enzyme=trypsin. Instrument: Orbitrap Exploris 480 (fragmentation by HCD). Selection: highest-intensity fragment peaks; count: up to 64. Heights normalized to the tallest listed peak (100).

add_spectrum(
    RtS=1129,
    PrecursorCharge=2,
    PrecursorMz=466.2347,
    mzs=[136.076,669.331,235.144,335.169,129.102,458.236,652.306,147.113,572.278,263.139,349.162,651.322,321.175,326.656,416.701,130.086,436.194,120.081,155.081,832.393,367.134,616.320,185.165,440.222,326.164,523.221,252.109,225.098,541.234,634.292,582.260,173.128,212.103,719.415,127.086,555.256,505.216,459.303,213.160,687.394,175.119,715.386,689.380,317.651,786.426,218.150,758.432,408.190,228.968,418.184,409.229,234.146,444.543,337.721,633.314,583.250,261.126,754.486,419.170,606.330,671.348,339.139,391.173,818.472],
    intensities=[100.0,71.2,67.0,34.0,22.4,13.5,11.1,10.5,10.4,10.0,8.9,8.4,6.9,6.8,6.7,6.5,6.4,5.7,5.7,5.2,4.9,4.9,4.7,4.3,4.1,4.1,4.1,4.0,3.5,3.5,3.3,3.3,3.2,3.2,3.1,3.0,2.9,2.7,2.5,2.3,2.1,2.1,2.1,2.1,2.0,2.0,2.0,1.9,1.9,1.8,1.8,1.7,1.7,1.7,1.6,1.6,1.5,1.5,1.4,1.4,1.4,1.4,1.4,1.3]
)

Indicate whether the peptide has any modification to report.
No, none.

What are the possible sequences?
VYPNHSSK
Confidence: very high
Competing matches: none

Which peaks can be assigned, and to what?
147.113 y1 | 234.146 y2 | 321.175 y3 | 458.236 y4 | 572.278 y5 | 669.331 y6 | 335.169 y6 2+ | 832.393 y7 | 416.701 y7 2+ | 263.139 b2 | 129.102 y1-H2O | 130.086 y1-NH3 | 440.222 y4-H2O | 555.256 y5-NH3 | 651.322 y6-H2O | 652.306 y6-NH3 | 326.164 y6-H2O 2+ | 326.656 y6-NH3 2+ | 408.190 y7-NH3 2+ | 235.144 a2 | 212.103 internal PN | 225.098 internal HS | 252.109 internal NH | 261.126 internal YP | 339.139 internal NHS | 349.162 internal PNH | 436.194 internal PNHS | 136.076 imm(Y)

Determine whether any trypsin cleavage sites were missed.
No missed cleavages.

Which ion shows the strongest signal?
m/z: 136.076 | Ion: imm(Y) | Description: the immonium ion of tyrosine

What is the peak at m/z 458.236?
For m/z 458.236, the assignment is y4: the last 4 residues (HSSK), charge 1+.

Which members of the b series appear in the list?
b2.